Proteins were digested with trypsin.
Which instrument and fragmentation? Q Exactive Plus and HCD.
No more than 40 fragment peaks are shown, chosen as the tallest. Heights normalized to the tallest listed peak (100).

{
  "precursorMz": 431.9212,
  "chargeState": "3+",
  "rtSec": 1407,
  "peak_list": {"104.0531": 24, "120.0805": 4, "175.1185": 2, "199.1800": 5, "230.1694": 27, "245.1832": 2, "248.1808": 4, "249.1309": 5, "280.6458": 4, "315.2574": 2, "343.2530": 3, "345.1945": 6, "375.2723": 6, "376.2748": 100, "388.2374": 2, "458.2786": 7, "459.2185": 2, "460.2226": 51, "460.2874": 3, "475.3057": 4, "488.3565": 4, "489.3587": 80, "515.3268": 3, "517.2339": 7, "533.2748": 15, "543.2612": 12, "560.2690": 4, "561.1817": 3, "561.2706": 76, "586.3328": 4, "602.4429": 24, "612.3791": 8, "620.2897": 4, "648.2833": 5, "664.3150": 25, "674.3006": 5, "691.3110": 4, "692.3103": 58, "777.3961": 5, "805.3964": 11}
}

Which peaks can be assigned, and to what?
376.2748 -> y1 | 489.3587 -> y2 | 245.1832 -> y2^2 | 602.4429 -> y3 | 345.1945 -> b1 | 460.2226 -> b2 | 561.2706 -> b3 | 692.3103 -> b4 | 805.3964 -> b5 | 543.2612 -> b3-18 | 674.3006 -> b4-18 | 533.2748 -> a3 | 664.3150 -> a4 | 777.3961 -> a5 | 104.0531 -> immonium M | 230.1694 -> tag ion

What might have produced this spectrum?
#1 (tmt)-DDTMLLK(tmt)	99%

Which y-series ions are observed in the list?
y1, y2 and y3.

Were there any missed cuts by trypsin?
Missed sites: 0.